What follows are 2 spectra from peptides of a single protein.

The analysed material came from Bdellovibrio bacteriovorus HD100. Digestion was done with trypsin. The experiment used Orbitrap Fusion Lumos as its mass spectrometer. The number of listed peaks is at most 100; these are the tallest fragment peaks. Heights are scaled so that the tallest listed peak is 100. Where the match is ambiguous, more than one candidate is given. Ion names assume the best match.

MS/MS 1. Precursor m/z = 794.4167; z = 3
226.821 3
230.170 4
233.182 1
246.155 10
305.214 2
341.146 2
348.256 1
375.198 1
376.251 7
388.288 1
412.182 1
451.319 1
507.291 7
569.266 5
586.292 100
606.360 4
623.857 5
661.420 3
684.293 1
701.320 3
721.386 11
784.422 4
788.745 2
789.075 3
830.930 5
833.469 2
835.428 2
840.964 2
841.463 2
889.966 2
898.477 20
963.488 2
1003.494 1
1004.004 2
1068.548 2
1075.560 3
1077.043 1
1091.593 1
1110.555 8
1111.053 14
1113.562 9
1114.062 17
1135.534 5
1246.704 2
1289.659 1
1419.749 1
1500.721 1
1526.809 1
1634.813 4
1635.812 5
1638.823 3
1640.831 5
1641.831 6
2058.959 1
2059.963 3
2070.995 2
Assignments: 586.292 [y(5)] | 898.477 [b(11)++] | 721.386 [b(4)] | 246.155 [y(2)] | 376.251 [b(1)] | 507.291 [b(2)] | 1135.534 [b(8)] | 569.266 [y(5)-NH3] | 830.930 [y(12)++] | 623.857 [y(8)++] | 606.360 [b(3)] | 784.422 [b(9)++] | 701.320 [y(6)] | 789.075 [precursor-NH3+++ 13C] | 661.420 [internal DK(tmtpro)I] | 305.214 [cleaved tag] | 889.966 [b(11)-NH3++] | 1004.004 [y(15)++ 13C] | 963.488 [b(6)] | 841.463 [b(10)++ 13C] | 788.745 [precursor-NH3+++] | 835.428 [b(5)] | 840.964 [b(10)++] | 1246.704 [y(8)] | 341.146 [internal PNE] | 1068.548 [b(14)++] | 348.256 [a(1)] | 1003.494 [y(15)++] | 684.293 [y(6)-NH3] | 412.182 [internal PNEA] | 375.198 [y(3)]
Best match: (tmtpro)-AMVDNQGDK(tmtpro)IDPNEAR
Assignment confidence: confident, 99%

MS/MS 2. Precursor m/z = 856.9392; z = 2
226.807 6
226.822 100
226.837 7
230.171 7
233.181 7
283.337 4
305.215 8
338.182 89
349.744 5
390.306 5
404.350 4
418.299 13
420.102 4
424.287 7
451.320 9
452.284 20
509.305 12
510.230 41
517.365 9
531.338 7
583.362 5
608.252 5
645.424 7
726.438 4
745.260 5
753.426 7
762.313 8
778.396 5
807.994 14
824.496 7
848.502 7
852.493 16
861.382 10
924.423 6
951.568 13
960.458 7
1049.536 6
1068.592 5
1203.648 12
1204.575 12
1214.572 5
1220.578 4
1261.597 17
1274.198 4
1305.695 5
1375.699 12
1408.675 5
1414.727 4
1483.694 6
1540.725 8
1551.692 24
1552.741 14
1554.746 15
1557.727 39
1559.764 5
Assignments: 338.182 [y(2)] | 510.230 [y(4)] | 452.284 [b(1)] | 1261.597 [y(11)] | 852.493 [b(5)] | 951.568 [b(6)] | 1204.575 [y(10)] | 509.305 [b(2)] | 1375.699 [b(10)] | 1203.648 [b(8)] | 861.382 [y(7)] | 762.313 [y(6)] | 305.215 [cleaved tag] | 753.426 [b(4)] | 960.458 [y(8)] | 824.496 [a(5)] | 424.287 [a(1)]
Best match: (tmtpro)-FGPFVVHDGDYR
Assignment confidence: confident, 99%

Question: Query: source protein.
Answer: DNA topoisomerase 1 (topA, Q6MP96).

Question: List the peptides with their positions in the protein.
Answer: AMVDNQGDKIDPNEAR (594-609), FGPFVVHDGDYR (750-761).

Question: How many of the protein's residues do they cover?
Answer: 3% coverage, from 28 of 909 residues.